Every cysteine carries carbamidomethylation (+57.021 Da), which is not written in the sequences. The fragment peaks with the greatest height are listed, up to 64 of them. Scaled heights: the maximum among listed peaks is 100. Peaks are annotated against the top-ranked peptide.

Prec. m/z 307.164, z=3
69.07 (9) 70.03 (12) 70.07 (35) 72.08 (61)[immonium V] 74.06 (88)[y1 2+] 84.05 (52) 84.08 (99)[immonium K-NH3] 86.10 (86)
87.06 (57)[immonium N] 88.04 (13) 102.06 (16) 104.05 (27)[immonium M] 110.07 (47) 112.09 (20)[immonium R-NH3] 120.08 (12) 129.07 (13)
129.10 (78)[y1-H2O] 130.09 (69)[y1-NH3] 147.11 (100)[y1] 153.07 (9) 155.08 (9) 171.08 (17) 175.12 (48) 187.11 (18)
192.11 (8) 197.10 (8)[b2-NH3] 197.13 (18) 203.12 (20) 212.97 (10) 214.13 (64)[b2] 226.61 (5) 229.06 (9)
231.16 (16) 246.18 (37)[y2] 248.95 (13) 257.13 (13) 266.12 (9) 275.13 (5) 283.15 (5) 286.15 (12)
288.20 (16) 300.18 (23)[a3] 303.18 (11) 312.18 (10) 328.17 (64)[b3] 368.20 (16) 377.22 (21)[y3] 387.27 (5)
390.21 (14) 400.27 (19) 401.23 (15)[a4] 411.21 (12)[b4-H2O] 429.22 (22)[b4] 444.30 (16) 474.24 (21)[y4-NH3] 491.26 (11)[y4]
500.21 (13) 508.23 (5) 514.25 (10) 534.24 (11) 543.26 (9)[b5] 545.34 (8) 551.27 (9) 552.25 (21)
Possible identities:
* RGNTNMVK - 0.99
Modified residues: none | Formula: C36H66N14O12S | Monoisotopic mass: 918.4705 Da | Backbone bonds with an ion: 6 of 7 | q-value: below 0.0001 | Source protein: Ankyrin-2 (Ank2, Q8C8R3) | Residues: 276-283 | Organism: Mus musculus

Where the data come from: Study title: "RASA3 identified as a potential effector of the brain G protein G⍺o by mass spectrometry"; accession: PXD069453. Sample from Mus musculus. Recorded for this sample: material: whole brain lysate immunoprecipitate; treatment: control IgG IP; extract: gel plug in-gel tryptic digest. For digestion, trypsin was used. MS instrument: Q Exactive Plus.